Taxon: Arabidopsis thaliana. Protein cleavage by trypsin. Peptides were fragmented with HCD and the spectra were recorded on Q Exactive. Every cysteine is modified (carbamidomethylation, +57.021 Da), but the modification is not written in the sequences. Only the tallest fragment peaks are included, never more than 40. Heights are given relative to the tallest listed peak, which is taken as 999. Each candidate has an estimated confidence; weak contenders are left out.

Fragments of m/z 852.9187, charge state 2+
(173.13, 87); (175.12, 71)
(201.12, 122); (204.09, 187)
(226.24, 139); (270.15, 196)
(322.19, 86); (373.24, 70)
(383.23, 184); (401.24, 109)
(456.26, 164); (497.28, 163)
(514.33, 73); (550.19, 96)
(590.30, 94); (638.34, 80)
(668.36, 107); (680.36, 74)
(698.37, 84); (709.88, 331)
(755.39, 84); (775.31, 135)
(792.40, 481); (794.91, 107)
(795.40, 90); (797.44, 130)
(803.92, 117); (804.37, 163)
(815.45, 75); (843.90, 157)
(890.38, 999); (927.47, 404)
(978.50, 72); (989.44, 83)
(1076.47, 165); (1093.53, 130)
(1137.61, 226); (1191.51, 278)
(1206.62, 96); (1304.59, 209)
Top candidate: VTSIIDSVPES[+79.9663]PQRP (confident)
PTMs: phosphorylation on S11
Precursor mass error: +5.7 ppm
Intensity explained: 59%
Bond coverage: 7 of 14
Protein match: Thioredoxin H9 (TRX9, Q9C9Y6)
Organism: Arabidopsis thaliana
Observed mass: 1703.823 Da
Peak assignments: 173.13 a2 | 201.12 b2 | 270.15 b3-H2O | 373.24 a4 | 383.23 b4-H2O | 401.24 b4 | 497.28 y4 | 514.33 b5 | 698.37 b7-H2O | 775.31 y6-H2O | 792.40 y7-H3PO4 | 797.44 b8-H2O | 815.45 b8 | 890.38 y7 | 978.50 y9-H3PO4 | 989.44 y8 | 1076.47 y9 | 1093.53 y10-H3PO4 | 1191.51 y10 | 1206.62 y11-H3PO4 | 1304.59 y11